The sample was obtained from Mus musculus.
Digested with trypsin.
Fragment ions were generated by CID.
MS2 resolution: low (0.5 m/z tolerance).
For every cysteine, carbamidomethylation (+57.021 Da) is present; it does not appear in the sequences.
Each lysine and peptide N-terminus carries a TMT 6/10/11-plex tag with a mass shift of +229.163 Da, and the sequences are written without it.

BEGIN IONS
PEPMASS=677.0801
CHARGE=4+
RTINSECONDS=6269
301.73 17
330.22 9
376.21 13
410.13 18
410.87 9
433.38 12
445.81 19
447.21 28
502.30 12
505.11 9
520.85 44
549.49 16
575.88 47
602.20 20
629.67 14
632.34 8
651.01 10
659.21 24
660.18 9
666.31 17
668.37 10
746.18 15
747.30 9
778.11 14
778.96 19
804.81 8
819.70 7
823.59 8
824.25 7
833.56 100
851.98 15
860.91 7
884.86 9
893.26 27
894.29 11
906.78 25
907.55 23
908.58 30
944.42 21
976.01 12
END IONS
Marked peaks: 376.21 (y1+ +K); 505.11 (y2+ +E); 602.20 (y3+ +P); 301.73 (y3++); 659.21 (y4+ +G); 330.22 (y4++); 410.13 (y5++ +C); 445.81 (y6++ +A); 502.30 (y7++ +I); 575.88 (y8++ +F); 632.34 (y9++ +I); 804.81 (y12++ +DDD); 833.56 (y13++ +G); 906.78 (y14++ +F); 746.18 (b4+); 893.26 (b5+ +F); 520.85 (b6++ +F); 778.11 (b11++); 851.98 (b12++ +F); 908.58 (b13++ +I); 824.25 (y13-H2O++); 660.18 (y4+ M+1); 894.29 (b5+ M+1)
First choice: CLQDFFGDDDIFIACGPEK
Probability correct: 99%
Modifications: only the fixed ones | Chemical formula: C115[13C]8H183N25[15N]2O37S2 | Theoretical neutral mass: 2704.2919 Da | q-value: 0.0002 | From protein: Serine/threonine-protein kinase DCLK1 (Dclk1, Q9JLM8) | Position in protein: 244-262 | Measured neutral mass: 2704.291 Da | Cleavage: one end was not made by the enzyme | Residues whose order the peaks leave open: C1-D4